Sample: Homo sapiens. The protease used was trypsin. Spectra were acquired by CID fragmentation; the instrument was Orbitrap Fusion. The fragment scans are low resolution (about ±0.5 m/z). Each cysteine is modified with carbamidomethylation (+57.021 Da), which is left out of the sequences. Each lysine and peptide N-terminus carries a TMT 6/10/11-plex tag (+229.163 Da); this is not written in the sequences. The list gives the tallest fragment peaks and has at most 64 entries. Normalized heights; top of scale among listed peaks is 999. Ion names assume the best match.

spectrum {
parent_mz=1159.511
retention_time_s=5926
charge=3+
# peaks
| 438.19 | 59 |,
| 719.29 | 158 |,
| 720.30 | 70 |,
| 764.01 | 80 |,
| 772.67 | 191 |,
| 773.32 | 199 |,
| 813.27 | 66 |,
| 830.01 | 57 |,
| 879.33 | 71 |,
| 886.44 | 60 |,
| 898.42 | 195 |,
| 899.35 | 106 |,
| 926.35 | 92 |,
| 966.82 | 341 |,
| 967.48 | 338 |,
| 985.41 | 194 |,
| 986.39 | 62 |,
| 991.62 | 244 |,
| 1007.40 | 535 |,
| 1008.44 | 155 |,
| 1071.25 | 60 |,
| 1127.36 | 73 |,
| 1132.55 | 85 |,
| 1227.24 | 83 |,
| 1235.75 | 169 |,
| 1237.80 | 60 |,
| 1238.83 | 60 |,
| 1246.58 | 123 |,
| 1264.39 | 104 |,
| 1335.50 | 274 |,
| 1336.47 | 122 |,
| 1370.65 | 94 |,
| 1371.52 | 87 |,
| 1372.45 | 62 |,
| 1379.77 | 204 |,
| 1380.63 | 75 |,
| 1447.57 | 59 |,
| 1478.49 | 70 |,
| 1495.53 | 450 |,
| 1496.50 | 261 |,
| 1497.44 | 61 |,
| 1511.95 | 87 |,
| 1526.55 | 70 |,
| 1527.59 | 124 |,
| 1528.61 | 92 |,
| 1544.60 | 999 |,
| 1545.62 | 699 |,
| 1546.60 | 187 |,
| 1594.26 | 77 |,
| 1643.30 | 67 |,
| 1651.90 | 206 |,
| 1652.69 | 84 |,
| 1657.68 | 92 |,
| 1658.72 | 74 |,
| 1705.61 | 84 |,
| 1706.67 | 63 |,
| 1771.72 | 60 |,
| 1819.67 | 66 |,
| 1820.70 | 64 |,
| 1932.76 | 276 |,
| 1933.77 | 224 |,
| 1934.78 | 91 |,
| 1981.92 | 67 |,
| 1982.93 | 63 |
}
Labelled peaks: 898.42 y7+, 985.41 y8+ +S, 1132.55 y9+ +F, 1447.57 y12+ +SNN, 1544.60 y13+ +P, 773.32 y13++, 1657.68 y14+ +I, 1771.72 y15+ +N, 886.44 y15++, 1981.92 y17+ +PL, 991.62 y17++, 1235.75 y21++, 1379.77 y23++ +CQ, 719.29 b5+, 879.33 b6+ +C, 1007.40 b7+ +Q, 1264.39 b9+ +PC, 1335.50 b10+ +A, 1495.53 b11+ +C, 1705.61 b13+ +PL, 1819.67 b14+ +N, 1932.76 b15+ +I, 966.82 b15++, 1594.26 b26++, 1651.90 b27++ +D, 1526.55 y13-H2O+, 1527.59 y13-NH3+, 1370.65 y23-H2O++, 1478.49 b11-NH3+, 1246.58 y10+ or b20++, 720.30 b5+ M+1, 899.35 y7+ M+1, 986.39 y8+ M+1, 1008.44 b7+ M+1, 1336.47 b10+ M+1, 1496.50 b11+ M+1, 1528.61 y13-NH3+ M+1, 1545.62 y13+ M+1, 1658.72 y14+ M+1, 1706.67 b13+ M+1, 1820.70 b14+ M+1, 1933.77 b15+ M+1, 1982.93 y17+ M+1
Sequences that fit:
1. GTSEDCQPCACPLNIPSNNFSPTCHLDR	99%
Mods: only the fixed ones | Intensity explained: 79% | Bonds covered: 15 of 27 | Protein: Laminin subunit alpha-2 (LAMA2, P24043) | Position in protein: 799-826 | Protein's organism: Homo sapiens | Residues the ladder does not order: G1-D5, P8-C9, P12-L13, S17-N19, P22-L26